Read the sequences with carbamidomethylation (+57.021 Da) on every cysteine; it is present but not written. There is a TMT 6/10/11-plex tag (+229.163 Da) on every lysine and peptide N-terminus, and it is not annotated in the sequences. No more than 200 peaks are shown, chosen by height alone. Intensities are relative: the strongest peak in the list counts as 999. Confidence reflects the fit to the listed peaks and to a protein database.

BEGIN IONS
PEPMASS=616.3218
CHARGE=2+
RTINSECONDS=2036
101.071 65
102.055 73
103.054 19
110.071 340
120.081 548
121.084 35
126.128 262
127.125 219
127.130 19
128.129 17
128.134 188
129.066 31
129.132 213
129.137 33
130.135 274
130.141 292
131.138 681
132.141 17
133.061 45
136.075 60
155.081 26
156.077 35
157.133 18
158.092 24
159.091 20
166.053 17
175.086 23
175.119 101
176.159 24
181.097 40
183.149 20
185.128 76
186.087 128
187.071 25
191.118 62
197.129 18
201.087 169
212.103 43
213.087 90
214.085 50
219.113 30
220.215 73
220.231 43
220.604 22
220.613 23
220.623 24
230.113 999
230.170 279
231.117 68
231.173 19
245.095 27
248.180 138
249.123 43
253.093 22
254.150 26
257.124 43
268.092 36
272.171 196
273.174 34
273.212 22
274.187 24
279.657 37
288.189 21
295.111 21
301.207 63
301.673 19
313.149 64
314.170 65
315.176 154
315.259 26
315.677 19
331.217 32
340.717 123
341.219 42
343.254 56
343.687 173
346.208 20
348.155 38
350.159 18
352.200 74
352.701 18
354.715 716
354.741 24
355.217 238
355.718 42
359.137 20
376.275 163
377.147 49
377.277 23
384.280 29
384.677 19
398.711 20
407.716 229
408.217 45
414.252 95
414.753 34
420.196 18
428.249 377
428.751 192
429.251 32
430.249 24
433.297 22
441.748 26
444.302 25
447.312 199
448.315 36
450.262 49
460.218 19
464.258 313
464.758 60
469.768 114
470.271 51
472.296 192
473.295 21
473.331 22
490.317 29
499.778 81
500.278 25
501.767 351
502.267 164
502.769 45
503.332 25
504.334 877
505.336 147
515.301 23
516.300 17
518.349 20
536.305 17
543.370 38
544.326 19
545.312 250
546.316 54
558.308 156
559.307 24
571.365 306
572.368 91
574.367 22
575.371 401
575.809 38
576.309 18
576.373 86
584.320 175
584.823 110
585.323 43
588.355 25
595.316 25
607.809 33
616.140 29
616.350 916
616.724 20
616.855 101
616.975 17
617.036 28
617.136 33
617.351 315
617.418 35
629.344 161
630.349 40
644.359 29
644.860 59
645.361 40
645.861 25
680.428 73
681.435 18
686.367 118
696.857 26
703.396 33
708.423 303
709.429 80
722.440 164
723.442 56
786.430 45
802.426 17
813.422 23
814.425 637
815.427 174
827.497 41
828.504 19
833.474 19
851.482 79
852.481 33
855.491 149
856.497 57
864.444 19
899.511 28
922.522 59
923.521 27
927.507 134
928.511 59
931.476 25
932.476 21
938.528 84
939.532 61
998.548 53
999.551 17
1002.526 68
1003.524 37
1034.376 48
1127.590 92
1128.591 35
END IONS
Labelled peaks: y2 = 230.113, b4^2+ = 354.715, tag reporter = 131.138, immonium F = 120.081, b5^2+ = 428.249, b6^2+ = 501.767, immonium H = 110.071, b3 = 571.365, b4 = 708.423, tag reporter = 130.141, tag ion = 230.170, tag reporter = 130.135, tag reporter = 126.128, b4^2+ isotope = 355.217, tag reporter = 127.125, tag reporter = 129.132, b5^2+ isotope = 428.751, b2 = 472.296, tag reporter = 128.134, precursor-CH4SO^2+ = 584.320, b6^2+ isotope = 502.267, b5 = 855.491, precursor-CH4SO^2+ isotope = 584.823, b3 isotope = 572.368, y2-NH3 = 213.087, b6-CH4SO = 938.528, b4 isotope = 709.429, a4 = 680.428, immonium E = 102.055, y2 isotope = 231.117, b6 = 1002.526, y3-CH4SO = 313.149, b6-CH4SO isotope = 939.532, b5 isotope = 856.497, b1 = 343.254, y3 = 377.147, y1 = 133.061, b6^2+ 2nd isotope = 502.769, precursor-CH4SO^2+ 2nd isotope = 585.323, y2-H2O = 212.103, b4^2+ 2nd isotope = 355.718, a5 = 827.497, a3 = 543.370, b6 isotope = 1003.524, immonium F isotope = 121.084, precursor-NH3^2+ = 607.809, tag reporter = 129.137, b5^2+ 2nd isotope = 429.251, a1 = 315.259, a2 = 444.302, b2 isotope = 473.295, y3-H2O = 359.137, y4-CH4SO = 460.218, a5 isotope = 828.504, tag reporter = 127.130, tag ion isotope = 231.173, a4 isotope = 681.435, tag reporter isotope = 132.141, tag reporter = 128.129
Suggested sequence: LEVHFM(+15.99)PN
How sure: confident
Chemical formula: C53[13C]4H87N12[15N]O15S
Calculated mass: 1230.6270 Da
Precursor error: +1.7 ppm
Share of listed intensity explained: 46%
Protein match: Alpha-1,4 glucan phosphorylase (DQK91_00720, A0A6P1ZKK9)
Position in protein: 652-659
Specificity: one end was not made by the enzyme

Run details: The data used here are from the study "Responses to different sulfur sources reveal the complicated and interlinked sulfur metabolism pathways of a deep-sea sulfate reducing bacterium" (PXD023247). The sample analysed here came from Oceanidesulfovibrio marinus. Experimental condition: run type: fraction series; strain: CS1; material: cells. Proteolysis: trypsin. Instrument used: Q Exactive Plus. Fragmentation used: HCD.